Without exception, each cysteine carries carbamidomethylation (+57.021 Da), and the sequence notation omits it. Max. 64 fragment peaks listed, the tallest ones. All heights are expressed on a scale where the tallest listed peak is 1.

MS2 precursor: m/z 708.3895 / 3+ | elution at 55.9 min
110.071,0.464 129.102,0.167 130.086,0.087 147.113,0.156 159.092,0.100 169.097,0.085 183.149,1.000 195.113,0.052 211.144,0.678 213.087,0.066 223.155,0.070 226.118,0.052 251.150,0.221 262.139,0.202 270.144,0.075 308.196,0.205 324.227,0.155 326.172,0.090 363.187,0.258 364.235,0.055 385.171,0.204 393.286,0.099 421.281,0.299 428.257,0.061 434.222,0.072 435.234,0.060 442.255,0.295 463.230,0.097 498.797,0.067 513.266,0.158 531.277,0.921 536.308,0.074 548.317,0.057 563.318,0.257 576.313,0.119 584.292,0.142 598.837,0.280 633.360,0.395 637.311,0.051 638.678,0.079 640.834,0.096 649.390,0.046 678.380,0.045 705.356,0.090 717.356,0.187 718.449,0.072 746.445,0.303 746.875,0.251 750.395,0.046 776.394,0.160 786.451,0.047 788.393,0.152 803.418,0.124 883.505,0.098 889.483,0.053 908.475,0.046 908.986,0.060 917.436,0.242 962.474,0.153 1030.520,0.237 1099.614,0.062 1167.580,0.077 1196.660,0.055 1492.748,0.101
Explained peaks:
y1 147.11
y2 262.14
y3 363.19
y4 434.22
y5 531.28
y6 717.36
y7 788.39
y8 917.44
y9 1030.52
y10 1167.58
y10++ 584.29
y11++ 640.83
y13 1492.75
y13++ 746.88
y14++ 803.42
b2 211.14
b3 308.20
y1-H2O 129.10
y1-NH3 130.09
y5-H2O 513.27
a2 183.15
internal-PA 169.10
internal-PP 195.11
internal-PD 213.09
internal-LH-CO 223.16
internal-LH 251.15
internal-PAT 270.14
internal-PIL 324.23
internal-LPD 326.17
internal-LHL 364.24
internal-PATD 385.17
internal-LPPI 421.28
internal-PDLH 463.23
internal-PILPD 536.31
internal-PDLHL 576.31
internal-PPILPD 633.36
internal-PILPDL 649.39
internal-PDLHLE 705.36
immonium H 110.07
immonium W 159.09
Candidate: PLPPILPDLHLEAWPATDK - 98%
Modified residues: none | Molecular formula: C101H155N23O27 | Monoisotopic mass: 2122.1463 Da | Intensity explained: 76% | Cleavages seen: 15 of 18 | Observed mass: 2122.147 Da | Order not fixed by the main ion series: P1-L2, P4-I5, P7-D8

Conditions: Conditions of this sample: run type: standard. Fragmentation was carried out by HCD. These are synthetic peptides, not a digest.